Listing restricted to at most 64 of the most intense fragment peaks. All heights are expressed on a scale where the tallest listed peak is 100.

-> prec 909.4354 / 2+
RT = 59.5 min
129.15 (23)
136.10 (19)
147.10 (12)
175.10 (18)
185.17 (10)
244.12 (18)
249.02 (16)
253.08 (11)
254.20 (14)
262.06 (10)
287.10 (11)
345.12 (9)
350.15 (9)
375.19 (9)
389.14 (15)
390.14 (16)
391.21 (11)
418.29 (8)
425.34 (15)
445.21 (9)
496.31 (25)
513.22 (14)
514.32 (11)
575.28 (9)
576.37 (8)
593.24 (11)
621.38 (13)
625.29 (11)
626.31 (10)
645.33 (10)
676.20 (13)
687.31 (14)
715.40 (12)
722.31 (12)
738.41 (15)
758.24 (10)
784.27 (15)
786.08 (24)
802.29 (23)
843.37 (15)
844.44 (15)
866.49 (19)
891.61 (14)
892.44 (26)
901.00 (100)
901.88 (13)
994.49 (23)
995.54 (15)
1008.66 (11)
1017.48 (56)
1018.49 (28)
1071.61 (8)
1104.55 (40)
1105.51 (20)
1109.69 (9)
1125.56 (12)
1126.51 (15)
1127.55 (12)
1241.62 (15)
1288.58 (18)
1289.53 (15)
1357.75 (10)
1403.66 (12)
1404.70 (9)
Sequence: QGTQDYMQQLEAHLR, almost certain, 99%
Molecular formula: C76H120N24O26S | Calculated monoisotopic mass: 1816.8526 Da | Precursor error: +2.0 ppm | Intensity explained: 25% | Bonds covered: 11 of 14 | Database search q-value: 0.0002 | Precursor neutral mass: 1816.856 Da | Order not fixed by the main ion series: Q1-T3, H13-L14
What each peak is: 175.10 = y1, 425.34 = y3, 496.31 = y4, 625.29 = y5, 738.41 = y6, 866.49 = y7, 994.49 = y8, 1125.56 = y9, 1288.58 = y10, 1403.66 = y11, 287.10 = b3, 513.22 = b5-NH3, 676.20 = b6-NH3, 136.10 = immonium Y, 995.54 = y8 isotope, 1289.53 = y10 isotope, 1404.70 = y11 isotope

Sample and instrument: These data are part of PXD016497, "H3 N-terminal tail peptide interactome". Sample source (organism): Xenopus laevis. The study asks why the histone variant H3.3, and in particular its serine 31, is required for Xenopus gastrulation. Biotinylated H3.3 N-terminal tail peptides (wild type, S31A, phospho-mimic S31D) were used as baits in pull-downs from interphase or mitotic Xenopus egg extracts to identify proteins attracted or repelled by the S31 change. The sample: material: egg extract; extract: biotinylated H3.3 N-terminal tail peptide pull-down, streptavidin beads. The peptides result from digestion with trypsin. Mass spectrometer: Orbitrap Fusion. Fragmentation method: HCD. Expect fragment mass errors of up to 0.5 m/z.